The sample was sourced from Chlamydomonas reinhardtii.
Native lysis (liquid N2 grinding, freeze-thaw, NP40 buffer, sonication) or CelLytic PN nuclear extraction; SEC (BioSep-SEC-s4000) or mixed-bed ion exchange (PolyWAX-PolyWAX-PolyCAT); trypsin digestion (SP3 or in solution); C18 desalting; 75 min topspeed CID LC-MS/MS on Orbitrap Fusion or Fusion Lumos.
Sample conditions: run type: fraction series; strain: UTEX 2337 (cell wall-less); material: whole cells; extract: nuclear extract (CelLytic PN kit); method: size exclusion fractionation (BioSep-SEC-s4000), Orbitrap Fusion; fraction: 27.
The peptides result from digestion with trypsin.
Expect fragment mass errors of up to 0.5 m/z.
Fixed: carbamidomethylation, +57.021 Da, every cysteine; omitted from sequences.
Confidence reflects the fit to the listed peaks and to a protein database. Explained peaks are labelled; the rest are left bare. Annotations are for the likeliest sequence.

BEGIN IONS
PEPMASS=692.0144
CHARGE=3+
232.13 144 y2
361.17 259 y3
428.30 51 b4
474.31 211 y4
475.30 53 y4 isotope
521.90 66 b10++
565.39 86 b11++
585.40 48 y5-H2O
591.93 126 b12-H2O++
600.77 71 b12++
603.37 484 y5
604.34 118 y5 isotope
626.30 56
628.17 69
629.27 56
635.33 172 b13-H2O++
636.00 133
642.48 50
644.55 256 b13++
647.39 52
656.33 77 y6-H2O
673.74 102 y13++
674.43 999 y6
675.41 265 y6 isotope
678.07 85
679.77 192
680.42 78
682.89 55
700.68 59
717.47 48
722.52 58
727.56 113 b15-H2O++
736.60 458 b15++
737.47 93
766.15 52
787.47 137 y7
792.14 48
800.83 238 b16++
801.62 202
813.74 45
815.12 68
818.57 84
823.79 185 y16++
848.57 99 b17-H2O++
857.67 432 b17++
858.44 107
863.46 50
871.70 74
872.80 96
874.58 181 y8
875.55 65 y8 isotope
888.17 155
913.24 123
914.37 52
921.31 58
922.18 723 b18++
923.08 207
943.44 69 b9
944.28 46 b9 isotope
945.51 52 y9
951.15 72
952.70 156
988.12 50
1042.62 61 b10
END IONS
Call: KVAEEN(+0.98)GVDVSASIAELEGR
Match confidence: 85%
Competing matches: none found
Molecular formula: C86H144N24O35; Calculated monoisotopic mass: 2073.0226 Da; Backbone bonds with an ion: 12 of 19; Order taken from the database: K1-E4, E5-G7, V8-D9, G19-R20